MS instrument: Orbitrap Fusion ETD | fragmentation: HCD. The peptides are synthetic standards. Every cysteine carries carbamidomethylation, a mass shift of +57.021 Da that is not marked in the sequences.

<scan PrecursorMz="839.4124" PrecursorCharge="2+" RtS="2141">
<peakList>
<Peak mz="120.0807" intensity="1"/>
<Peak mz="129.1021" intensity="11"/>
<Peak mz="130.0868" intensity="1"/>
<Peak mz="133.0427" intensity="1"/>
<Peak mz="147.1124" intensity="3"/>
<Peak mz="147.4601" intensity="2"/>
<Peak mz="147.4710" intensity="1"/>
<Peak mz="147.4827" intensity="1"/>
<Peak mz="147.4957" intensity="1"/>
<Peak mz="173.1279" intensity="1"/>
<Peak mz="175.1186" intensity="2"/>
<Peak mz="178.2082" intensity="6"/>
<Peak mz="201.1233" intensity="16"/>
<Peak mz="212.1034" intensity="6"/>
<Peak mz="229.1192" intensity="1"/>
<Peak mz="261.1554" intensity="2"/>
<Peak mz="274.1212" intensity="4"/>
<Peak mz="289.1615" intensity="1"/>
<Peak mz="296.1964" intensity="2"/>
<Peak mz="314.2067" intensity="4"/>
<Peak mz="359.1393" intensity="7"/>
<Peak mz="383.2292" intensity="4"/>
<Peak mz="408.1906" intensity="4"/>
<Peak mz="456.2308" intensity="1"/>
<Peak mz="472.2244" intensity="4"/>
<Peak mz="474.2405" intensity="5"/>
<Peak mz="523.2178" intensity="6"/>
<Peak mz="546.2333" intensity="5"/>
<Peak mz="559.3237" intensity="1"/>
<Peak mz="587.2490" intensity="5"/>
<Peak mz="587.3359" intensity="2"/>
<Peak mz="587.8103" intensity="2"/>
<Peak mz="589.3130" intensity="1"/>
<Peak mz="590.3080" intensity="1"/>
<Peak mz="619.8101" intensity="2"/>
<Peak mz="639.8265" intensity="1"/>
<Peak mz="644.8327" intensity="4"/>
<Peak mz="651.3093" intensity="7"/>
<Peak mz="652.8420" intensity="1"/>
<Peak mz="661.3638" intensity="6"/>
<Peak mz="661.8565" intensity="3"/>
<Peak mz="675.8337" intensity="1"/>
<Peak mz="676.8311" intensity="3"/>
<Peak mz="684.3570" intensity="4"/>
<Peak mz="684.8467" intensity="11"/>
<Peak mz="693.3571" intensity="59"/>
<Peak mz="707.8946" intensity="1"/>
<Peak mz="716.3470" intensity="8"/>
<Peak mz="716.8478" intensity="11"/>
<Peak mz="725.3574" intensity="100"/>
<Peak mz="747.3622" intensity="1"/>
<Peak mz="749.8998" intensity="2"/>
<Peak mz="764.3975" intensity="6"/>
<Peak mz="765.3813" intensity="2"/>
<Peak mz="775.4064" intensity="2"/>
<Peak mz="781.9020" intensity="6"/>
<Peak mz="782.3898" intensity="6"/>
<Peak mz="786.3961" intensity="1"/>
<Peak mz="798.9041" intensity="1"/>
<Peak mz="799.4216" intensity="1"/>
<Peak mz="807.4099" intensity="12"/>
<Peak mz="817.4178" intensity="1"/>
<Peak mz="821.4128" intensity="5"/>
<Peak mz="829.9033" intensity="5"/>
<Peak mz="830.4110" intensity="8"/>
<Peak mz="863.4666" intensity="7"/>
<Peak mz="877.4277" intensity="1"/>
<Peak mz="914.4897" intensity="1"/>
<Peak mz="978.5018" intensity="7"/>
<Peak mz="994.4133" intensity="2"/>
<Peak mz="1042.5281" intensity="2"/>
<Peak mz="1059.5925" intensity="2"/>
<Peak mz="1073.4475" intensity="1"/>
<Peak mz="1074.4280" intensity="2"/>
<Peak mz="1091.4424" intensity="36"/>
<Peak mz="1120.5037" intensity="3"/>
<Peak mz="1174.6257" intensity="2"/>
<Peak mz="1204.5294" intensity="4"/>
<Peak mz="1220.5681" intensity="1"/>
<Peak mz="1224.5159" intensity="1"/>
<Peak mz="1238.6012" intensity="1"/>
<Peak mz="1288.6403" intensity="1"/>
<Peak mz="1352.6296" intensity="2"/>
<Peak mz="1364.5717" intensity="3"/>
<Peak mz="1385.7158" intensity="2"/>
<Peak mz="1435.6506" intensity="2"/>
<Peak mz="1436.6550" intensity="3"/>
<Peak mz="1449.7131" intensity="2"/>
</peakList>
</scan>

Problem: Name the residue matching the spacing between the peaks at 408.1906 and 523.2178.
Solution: The interval measures 115.0272 and matches aspartate (D), residue mass 115.0269.

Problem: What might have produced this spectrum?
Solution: DIPNM[+15.9949]LDVLKDM[+15.9949]NK
Confidence in the match: 99%

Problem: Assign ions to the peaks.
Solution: 129.1021 y1-18 | 130.0868 y1-17 | 147.1124 y1 | 201.1233 a2 | 212.1034 internal-PN | 229.1192 b2 | 261.1554 y2 | 359.1393 internal-PNM[+15.9949] | 408.1906 y3 | 472.2244 internal-IPNM[+15.9949] | 523.2178 y4 | 587.2490 b5 | 587.8103 y10-64(2+) | 619.8101 y10(2+) | 644.8327 y11-64(2+) | 651.3093 y5 | 676.8311 y11(2+) | 693.3571 y12-64(2+) | 716.3470 y12-18(2+) | 716.8478 y12-17(2+) | 725.3574 y12(2+) | 749.8998 y13-64(2+) | 764.3975 y6 | 781.9020 y13(2+) | 807.4099 precursor-64(2+) | 830.4110 precursor-18(2+) | 863.4666 y7 | 914.4897 y8-64 | 1174.6257 y10-64 | 1238.6012 y10 | 1288.6403 y11-64 | 1385.7158 y12-64 | 1449.7131 y12

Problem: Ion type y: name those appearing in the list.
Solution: y1, y2, y3, y4, y5, y6, y7, y10, y11, y12 and y13.

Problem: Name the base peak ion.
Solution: You are looking at y12(2+) at m/z 725.3574, which corresponds to the last 12 residues (PNMLDVLKDMNK), charge 2+.